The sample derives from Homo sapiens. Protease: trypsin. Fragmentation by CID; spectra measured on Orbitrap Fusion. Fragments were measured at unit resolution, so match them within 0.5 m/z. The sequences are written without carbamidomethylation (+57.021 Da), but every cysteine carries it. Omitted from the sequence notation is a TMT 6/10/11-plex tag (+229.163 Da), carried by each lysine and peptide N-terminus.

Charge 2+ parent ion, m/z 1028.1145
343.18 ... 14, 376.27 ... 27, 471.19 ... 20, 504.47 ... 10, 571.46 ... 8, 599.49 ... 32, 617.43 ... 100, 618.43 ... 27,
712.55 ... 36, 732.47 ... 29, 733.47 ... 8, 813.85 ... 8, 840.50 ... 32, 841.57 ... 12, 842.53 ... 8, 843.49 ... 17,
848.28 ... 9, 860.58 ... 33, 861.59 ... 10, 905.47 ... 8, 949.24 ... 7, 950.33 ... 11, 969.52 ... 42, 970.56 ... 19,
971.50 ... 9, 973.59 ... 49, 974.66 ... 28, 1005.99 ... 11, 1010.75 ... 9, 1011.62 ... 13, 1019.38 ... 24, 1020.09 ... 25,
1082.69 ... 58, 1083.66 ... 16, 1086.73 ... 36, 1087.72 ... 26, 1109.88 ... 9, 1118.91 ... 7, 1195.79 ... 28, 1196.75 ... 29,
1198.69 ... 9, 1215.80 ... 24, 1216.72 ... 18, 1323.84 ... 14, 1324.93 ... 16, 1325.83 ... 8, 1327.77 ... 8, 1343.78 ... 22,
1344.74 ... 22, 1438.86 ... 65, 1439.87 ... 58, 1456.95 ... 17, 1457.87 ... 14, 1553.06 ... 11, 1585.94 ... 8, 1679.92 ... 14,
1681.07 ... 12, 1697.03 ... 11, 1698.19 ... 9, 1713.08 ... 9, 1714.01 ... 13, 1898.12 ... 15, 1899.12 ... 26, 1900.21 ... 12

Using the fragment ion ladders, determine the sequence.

The neutral mass is 2054.214 Da for the 2+ precursor at m/z 1028.1145.

y ladder as read from the C-terminus, with water plus a proton (19.018) as the base:
y1 376.27: +357.25 = K(+229.16)
y2 504.47: +128.20 = Q
y3 617.43: +112.96 = L/I
y4 732.47: +115.04 = D
y5 860.58: +128.11 = Q
y6 973.59: +113.01 = L/I
y7 1086.73: +113.14 = L/I
y8 1215.80: +129.07 = E
y9 1343.78: +127.98 = Q
y10 1456.95: +113.17 = L/I
y12 1713.08: +256.13 = maybe Q + Q
What is left from the last y ion to MH+: 342.14 = L/I with the terminal +229.16

In the b series, reading runs from the N-terminus and begins at a proton (1.007):
b1 343.18: +342.17 = L/I with the terminal +229.16
b ion 712.55: +369.37 = an open gap
b ion 840.50: +127.95 = Q
b ion 969.52: +129.02 = E
b ion 1082.69: +113.17 = L/I
b ion 1195.79: +113.10 = L/I
b ion 1323.84: +128.05 = Q
b ion 1438.86: +115.02 = D
b ion 1679.92: +241.06 = maybe L/I + Q; order not shown
What is left from the last b ion to MH+ less water: 357.29 = K(+229.16)

Partial sequence: L<gap 256.13>LQELLQDLQK. Leu and Ile weigh the same, so both are written L.

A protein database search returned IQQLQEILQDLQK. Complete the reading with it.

256.13: QQ, 256.117 by calculation
The peptide's calculated mass is 2054.214 Da.

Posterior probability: 99%
Fragment assignments: 376.27: y1, 504.47: y2, 617.43: y3, 732.47: y4, 860.58: y5, 973.59: y6, 1086.73: y7, 1215.80: y8, 1343.78: y9, 1456.95: y10, 1713.08: y12, 343.18: b1, 712.55: b4, 840.50: b5, 969.52: b6, 1082.69: b7, 1195.79: b8, 1323.84: b9, 1438.86: b10, 1679.92: b12, 843.49: y5-NH3, 1198.69: y8-NH3, 571.46: a3, 599.49: b3 or y3-H2O, 1019.38: p-H2O^2, 1020.09: p-NH3^2, 618.43: y3 iso1, 733.47: y4 iso1, 841.57: b5 iso1, 861.59: y5 iso1, 970.56: b6 iso1, 974.66: y6 iso1, 1083.66: b7 iso1, 1087.72: y7 iso1, 1216.72: y8 iso1, 1344.74: y9 iso1, 1439.87: b10 iso1, 1457.87: y10 iso1, 1681.07: b12 iso1